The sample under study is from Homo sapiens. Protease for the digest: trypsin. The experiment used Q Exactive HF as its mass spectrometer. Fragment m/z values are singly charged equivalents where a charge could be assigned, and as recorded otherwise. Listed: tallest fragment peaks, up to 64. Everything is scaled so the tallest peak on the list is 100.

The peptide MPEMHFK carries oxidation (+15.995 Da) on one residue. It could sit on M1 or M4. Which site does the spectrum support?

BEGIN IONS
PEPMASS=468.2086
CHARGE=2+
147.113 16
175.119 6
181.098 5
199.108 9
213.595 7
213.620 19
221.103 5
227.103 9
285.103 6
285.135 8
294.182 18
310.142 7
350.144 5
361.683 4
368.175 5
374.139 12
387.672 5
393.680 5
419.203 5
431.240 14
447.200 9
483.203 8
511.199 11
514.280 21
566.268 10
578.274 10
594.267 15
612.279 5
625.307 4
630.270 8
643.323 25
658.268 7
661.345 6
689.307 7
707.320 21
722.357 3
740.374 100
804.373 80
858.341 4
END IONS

What is seen for y4 at 578.274, y5 at 707.320 and y6 at 804.373 fits M4 and does not fit M1. Result: site M4, MPEM[Oxidation]HFK.

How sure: 99%
Annotation:
m/z 147.11: y1
m/z 294.18: y2
m/z 374.14: internal PEM[Oxidation]
m/z 393.68: y6-H2O++
m/z 431.24: y3
m/z 511.20: internal PEM[Oxidation]H
m/z 514.28: y4-CH4SO
m/z 578.27: y4
m/z 643.32: y5-CH4SO
m/z 658.27: internal PEM[Oxidation]HF
m/z 689.31: y5-H2O
m/z 707.32: y5
m/z 740.37: y6-CH4SO
m/z 804.37: y6